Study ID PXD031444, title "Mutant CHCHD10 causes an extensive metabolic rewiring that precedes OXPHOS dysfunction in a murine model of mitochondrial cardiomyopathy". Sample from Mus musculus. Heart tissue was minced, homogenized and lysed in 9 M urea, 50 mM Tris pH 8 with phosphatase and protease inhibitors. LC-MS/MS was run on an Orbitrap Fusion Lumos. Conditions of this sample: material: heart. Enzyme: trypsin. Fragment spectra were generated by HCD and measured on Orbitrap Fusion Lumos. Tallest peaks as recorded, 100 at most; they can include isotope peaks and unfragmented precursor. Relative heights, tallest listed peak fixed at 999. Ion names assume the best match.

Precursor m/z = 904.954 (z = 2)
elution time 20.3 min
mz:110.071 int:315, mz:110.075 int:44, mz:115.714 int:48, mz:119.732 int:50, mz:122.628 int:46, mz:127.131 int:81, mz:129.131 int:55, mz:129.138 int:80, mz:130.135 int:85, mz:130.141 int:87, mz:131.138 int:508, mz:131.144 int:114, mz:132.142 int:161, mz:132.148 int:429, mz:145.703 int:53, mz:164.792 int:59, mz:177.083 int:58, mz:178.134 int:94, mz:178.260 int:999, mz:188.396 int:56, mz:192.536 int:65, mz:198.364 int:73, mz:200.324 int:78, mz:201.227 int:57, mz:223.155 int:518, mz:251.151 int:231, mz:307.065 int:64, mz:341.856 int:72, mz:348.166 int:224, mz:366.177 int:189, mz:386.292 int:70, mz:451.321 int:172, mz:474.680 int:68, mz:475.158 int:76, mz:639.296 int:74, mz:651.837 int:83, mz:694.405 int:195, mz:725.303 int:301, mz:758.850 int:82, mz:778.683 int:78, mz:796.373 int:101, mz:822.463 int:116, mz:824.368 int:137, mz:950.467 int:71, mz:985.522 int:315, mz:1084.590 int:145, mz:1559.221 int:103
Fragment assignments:
451.321 → y1 +K[TMTpro]
694.405 → y3 +NE
822.463 → y4 +Q
985.522 → y5 +Y
1084.590 → y6 +V
251.151 → b2 +HI
366.177 → b3 +D
725.303 → b6 +C[Carbamidomethyl]AQ
824.368 → b7 +V
348.166 → b3-18
223.155 → a2
796.373 → a7
475.158 → int(DC[Carbamidomethyl]AQ)
110.071 → immonium H
127.131 → tag reporter
129.131 → tag reporter
129.138 → tag reporter
130.135 → tag reporter
130.141 → tag reporter
131.138 → tag reporter
131.144 → tag reporter
132.142 → tag reporter
132.148 → tag reporter
Candidate peptides:
- HIDC[Carbamidomethyl]AQVYQNEK[TMTpro], 99%
PTMs: carbamidomethylation on C4 and a TMTpro tag on K12; Elemental formula: C71[13C]7H122N20[15N]2O25S; Calculated mass: 1807.8848 Da; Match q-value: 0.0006; Source protein: Aldo-keto reductase family 1 member B1 (Akr1b1, P45376); Species: Mus musculus; Order taken from the database: H1-I2, C4-Q6, N10-E11